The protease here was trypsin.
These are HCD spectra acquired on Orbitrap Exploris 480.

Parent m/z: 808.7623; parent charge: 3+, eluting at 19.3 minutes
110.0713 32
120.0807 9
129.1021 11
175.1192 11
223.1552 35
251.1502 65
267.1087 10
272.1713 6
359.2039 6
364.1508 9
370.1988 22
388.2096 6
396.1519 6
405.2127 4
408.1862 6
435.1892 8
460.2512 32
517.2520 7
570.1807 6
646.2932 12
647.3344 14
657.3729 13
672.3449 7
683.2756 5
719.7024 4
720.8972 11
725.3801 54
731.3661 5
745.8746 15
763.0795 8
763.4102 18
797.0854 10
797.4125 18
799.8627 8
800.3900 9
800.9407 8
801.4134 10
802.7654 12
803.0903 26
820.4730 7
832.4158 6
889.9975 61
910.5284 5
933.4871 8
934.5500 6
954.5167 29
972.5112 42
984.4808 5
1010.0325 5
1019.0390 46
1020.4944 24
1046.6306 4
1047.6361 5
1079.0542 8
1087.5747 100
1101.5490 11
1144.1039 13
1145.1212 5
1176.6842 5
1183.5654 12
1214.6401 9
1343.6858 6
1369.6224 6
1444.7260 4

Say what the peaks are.
175.1192 (y1 +R) | 272.1713 (y2 +P) | 910.5284 (y7) | 720.8972 (y11^2) | 889.9975 (y14^2 +PQI) | 954.5167 (y15^2 +E) | 1019.0390 (y16^2 +E) | 1087.5747 (y17^2 +H) | 725.3801 (y17^3) | 1144.1039 (y18^2 +L) | 763.0795 (y18^3) | 251.1502 (b2 +HL) | 388.2096 (b3 +H) | 517.2520 (b4 +E) | 646.2932 (b5 +E) | 984.4808 (b8 +PQI) | 1010.0325 (y16-18^2) | 1079.0542 (y17-17^2) | 370.1988 (b3-18) | 223.1552 (a2) | 802.7654 (precursor-18^3) | 803.0903 (precursor-17^3) | 267.1087 (internal HE) | 396.1519 (internal HEE) | 110.0713 (imm(H)) | 763.4102 (y18^3+i)

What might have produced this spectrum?
- HLHEEPQIPNYRPHYKLPR | high